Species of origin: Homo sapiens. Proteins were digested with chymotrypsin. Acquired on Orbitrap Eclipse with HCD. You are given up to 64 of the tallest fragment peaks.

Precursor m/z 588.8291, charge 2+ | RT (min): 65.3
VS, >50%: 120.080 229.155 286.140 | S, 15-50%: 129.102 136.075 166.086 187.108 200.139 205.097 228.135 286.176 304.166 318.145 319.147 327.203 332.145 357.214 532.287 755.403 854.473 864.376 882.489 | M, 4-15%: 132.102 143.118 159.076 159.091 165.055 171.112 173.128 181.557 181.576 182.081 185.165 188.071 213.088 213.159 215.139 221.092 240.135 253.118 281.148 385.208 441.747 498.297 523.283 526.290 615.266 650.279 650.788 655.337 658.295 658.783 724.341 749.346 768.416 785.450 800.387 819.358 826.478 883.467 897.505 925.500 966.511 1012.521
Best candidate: IPDTVLEKVY - 0.85 or something unlisted - 0.15
Chemical formula: C55H89N11O17 | Calculated monoisotopic mass: 1175.6438 Da | Intensity explained: 9% | Backbone bonds with an ion: 6 of 9 | Protein match: DNA-dependent protein kinase catalytic subunit (PRKDC, P78527) | Location: 166-175 | Peptide ends: one end was not made by the enzyme | Residues the ladder does not order: D3-V5, L6-E7
Peak labels: imm. Y at 136.075, y(1) at 182.081, y(2) at 281.148, b(9)^2 at 498.297, y(9)-H2O^2 at 523.283, b(5) at 526.290, y(9)^2 at 532.287, b(7) at 768.416, y(8) at 966.511